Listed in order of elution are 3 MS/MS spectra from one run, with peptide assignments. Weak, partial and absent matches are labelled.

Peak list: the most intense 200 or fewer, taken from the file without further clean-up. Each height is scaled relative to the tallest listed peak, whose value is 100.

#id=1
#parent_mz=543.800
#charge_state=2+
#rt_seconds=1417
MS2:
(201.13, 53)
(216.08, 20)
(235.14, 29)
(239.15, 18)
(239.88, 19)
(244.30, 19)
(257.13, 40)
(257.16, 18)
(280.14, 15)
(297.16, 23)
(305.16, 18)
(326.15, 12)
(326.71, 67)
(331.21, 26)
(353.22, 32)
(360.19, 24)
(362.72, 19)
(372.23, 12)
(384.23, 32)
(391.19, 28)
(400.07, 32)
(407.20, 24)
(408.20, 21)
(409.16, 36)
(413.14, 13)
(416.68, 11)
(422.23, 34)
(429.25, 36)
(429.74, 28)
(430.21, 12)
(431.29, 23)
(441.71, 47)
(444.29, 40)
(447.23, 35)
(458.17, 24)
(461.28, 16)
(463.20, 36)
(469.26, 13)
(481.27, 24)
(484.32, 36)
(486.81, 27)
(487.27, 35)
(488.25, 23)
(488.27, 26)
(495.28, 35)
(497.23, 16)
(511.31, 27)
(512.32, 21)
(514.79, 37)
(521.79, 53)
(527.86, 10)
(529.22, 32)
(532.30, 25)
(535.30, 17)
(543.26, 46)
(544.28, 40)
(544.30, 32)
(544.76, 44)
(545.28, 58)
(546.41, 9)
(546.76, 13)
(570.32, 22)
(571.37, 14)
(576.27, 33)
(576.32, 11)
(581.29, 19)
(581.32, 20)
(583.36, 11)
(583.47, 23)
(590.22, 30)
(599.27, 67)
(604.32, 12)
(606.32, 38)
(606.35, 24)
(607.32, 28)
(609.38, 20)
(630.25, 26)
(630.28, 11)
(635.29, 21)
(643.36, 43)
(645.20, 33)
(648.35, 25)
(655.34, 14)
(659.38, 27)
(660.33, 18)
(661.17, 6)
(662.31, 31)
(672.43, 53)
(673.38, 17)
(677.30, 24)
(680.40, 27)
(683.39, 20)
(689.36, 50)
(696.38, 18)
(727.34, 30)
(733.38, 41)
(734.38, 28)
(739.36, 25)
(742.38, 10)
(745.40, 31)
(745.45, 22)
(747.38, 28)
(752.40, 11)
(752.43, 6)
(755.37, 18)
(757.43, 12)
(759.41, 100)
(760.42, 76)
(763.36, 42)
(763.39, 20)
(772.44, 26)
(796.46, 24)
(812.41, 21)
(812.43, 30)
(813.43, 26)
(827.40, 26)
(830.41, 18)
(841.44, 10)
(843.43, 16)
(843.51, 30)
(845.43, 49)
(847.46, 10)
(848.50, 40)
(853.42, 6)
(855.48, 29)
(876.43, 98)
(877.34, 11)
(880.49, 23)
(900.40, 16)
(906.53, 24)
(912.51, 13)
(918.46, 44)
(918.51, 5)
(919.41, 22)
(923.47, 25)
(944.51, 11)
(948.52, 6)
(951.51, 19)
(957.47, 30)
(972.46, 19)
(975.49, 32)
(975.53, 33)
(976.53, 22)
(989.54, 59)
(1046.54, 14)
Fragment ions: no ion series assigned
Top hit: no confident match
Neutral mass: 1085.585 Da

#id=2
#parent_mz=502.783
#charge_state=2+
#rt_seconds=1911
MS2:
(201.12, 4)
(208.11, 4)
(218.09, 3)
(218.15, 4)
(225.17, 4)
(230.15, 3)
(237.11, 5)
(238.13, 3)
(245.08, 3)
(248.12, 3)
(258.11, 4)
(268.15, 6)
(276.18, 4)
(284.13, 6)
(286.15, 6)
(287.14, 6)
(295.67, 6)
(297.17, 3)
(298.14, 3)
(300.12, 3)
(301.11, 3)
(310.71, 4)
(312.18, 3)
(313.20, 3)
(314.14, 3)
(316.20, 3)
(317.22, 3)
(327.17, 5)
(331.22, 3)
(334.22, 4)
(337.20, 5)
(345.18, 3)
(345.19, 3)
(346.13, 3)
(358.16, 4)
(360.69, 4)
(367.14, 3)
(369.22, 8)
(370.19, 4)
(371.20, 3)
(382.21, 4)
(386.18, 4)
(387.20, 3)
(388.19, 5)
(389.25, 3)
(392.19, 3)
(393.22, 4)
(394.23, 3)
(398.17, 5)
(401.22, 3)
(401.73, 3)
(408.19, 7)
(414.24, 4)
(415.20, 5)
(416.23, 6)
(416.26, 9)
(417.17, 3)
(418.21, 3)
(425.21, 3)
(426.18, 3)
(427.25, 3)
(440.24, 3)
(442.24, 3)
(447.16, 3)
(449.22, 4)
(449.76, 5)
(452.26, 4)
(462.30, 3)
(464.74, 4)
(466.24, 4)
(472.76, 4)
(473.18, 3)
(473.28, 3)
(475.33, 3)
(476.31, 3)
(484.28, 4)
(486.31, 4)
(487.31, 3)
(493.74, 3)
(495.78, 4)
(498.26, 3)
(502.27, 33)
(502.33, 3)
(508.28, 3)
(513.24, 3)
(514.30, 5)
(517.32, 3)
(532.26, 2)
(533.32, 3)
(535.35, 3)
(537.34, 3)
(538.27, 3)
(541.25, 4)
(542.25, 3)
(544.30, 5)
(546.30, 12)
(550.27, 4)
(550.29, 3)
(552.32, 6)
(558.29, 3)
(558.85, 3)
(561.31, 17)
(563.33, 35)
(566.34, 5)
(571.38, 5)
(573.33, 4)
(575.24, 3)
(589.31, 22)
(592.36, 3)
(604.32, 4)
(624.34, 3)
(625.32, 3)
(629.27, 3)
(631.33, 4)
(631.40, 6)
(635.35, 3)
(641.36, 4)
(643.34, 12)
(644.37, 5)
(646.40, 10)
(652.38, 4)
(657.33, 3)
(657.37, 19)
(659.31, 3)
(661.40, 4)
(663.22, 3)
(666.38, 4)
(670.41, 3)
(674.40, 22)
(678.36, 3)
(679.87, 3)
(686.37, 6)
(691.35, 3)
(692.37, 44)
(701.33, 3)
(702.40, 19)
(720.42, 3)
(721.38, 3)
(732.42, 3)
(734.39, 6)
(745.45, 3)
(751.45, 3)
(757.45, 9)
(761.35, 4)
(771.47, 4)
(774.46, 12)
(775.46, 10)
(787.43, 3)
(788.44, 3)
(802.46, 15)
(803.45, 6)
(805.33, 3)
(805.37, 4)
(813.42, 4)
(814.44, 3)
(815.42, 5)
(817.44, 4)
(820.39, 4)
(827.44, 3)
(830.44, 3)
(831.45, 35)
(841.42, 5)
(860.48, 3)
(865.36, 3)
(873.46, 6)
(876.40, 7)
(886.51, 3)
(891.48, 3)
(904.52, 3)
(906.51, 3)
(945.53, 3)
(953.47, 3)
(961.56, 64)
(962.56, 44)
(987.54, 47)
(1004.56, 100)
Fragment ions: 416.26 = y3 +IQR; 563.33 = y4 +F; 692.37 = y5 +E; 313.20 = b2 +[+43.0058]-LR; 442.24 = b3 +E; 589.31 = b4 +F; 702.40 = b5 +I; 830.44 = b6 +Q; 286.15 = y2-NH3; 546.30 = y4-NH3; 831.45 = y6-NH3; 416.23 = y6-NH3(2+); 425.21 = b3-NH3; 813.42 = b6-NH3; 414.24 = a3; 561.31 = a4; 674.40 = a5; 802.46 = a6; 1004.56 = prec
Top hit: [+43.0058]-LREFIQR - 0.70
Neutral mass: 1003.551 Da

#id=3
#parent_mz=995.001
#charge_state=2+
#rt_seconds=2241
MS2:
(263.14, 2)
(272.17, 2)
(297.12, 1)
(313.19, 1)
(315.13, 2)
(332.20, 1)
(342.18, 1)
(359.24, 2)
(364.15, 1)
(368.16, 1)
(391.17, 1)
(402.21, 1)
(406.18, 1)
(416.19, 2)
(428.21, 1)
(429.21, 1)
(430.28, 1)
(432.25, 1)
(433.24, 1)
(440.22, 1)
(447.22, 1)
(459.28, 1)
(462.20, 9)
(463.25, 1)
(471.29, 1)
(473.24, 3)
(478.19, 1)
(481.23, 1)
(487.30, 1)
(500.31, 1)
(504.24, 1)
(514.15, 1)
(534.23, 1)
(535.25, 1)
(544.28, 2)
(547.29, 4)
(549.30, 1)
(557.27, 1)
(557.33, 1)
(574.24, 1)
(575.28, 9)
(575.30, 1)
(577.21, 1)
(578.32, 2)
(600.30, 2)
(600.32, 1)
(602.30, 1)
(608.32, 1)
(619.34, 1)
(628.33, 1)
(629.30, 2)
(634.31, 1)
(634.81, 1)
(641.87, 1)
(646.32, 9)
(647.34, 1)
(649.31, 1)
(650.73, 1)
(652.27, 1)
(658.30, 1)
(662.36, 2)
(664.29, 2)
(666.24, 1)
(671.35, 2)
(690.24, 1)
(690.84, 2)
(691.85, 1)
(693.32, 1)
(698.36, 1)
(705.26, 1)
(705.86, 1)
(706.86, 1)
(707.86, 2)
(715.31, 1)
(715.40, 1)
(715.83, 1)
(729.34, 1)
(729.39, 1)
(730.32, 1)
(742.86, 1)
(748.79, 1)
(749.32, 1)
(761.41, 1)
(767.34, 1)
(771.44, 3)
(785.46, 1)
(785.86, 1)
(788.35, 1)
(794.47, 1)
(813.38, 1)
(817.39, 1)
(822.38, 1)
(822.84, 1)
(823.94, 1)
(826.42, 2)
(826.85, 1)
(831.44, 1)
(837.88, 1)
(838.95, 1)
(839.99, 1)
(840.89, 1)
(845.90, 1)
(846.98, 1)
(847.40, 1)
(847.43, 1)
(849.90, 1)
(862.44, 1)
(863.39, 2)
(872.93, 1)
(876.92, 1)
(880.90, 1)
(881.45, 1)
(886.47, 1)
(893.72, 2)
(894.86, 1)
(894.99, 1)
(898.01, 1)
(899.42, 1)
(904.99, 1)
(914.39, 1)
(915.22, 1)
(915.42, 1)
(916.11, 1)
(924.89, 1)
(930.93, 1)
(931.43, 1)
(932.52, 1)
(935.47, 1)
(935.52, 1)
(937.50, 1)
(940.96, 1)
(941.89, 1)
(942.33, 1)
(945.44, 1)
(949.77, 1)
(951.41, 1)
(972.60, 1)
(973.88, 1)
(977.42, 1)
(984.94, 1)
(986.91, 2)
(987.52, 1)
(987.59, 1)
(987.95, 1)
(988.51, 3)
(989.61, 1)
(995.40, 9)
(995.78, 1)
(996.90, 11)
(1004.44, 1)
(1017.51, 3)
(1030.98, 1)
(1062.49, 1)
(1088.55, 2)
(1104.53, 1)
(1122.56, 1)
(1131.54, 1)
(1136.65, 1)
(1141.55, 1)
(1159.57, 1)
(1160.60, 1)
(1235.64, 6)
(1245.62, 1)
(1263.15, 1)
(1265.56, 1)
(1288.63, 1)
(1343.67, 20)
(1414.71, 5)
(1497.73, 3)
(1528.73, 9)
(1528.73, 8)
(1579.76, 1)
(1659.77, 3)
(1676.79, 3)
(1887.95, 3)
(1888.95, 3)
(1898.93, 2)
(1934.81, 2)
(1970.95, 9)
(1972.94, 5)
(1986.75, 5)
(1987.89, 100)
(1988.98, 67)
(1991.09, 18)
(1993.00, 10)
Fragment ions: 359.24 = y3 +AIR; 487.30 = y4 +Q; 771.44 = y7 +GQV; 886.47 = y8 +D; 1017.51 = y9 +M; 1088.55 = y10 +A; 1159.57 = y11 +A; 1343.67 = y13 +PS; 1414.71 = y14 +A; 707.86 = y14(2+); 315.13 = b4; 462.20 = b5 +F; 575.28 = b6 +I; 646.32 = b7 +A; 297.12 = b4-H2O; 557.27 = b6-H2O; 547.29 = a6; 1988.98 = prec
Top hit: AGADFIAPSAAMDGQVQAIR - 0.99
Formula: C85H137N25O28S
Bond coverage: 11 of 19
Neutral mass: 1987.987 Da

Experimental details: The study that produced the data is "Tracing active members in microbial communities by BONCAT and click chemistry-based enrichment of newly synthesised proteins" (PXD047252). The study's record names Saccharomyces cerevisiae and Escherichia coli str. K-12 substr. W3110. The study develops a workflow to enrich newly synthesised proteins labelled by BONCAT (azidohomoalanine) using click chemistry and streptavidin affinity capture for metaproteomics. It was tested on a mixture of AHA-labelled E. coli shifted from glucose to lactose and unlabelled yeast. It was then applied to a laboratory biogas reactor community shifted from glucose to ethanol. Ball-mill lysis, acetone or methanol/chloroform protein extraction, click-chemistry biotin tagging, enrichment on amino acid-blocked streptavidin beads with DTT elution, FASP tryptic digestion; nanoLC timsTOF Pro in PASEF mode. Experimental condition: extract: newly synthesised protein eluate (amino acid-blocked streptavidin beads). The proteins had been digested by trypsin. Source instrument: Bruker Daltonics timsTOF series.